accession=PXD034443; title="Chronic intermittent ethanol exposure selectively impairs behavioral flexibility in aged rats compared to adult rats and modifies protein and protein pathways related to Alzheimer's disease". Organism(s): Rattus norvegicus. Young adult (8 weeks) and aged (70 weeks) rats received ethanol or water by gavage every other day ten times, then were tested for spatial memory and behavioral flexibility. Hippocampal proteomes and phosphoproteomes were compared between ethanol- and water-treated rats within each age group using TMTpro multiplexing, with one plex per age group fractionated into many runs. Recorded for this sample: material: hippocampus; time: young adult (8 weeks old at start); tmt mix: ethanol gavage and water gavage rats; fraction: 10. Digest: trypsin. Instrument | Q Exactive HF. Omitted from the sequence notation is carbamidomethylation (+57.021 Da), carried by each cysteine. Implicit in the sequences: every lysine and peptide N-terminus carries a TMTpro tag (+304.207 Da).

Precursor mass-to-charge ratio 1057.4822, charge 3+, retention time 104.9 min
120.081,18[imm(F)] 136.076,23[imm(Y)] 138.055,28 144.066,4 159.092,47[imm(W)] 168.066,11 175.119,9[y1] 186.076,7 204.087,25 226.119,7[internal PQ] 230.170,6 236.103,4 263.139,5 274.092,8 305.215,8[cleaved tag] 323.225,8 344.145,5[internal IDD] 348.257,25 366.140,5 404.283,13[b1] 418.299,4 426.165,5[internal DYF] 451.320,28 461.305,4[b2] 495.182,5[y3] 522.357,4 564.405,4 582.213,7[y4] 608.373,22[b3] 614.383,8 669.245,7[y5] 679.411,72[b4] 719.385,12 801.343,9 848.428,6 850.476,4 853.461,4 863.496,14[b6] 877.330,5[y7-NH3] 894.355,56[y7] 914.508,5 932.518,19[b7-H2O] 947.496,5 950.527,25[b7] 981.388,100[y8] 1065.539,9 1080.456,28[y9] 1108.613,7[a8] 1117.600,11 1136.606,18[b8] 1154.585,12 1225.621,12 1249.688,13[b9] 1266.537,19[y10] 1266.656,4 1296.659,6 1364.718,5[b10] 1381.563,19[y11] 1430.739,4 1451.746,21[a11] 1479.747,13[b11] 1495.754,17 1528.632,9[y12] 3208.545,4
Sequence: VGFAPSSWIDDYFDWVSPQSSCCR
ID confidence: 0.99
Other possibilities: nothing close
Elemental formula: C136[13C]7H201N33[15N]2O43S2
Precursor error: +0.4 ppm
Explained intensity: 67%
Backbone bonds with an ion: 20 of 23
Protein: NPC intracellular cholesterol transporter 1 (Npc1, G3V7K5)
Protein positions: 936-959
Taxon: Rattus norvegicus
Precursor neutral mass: 3169.425 Da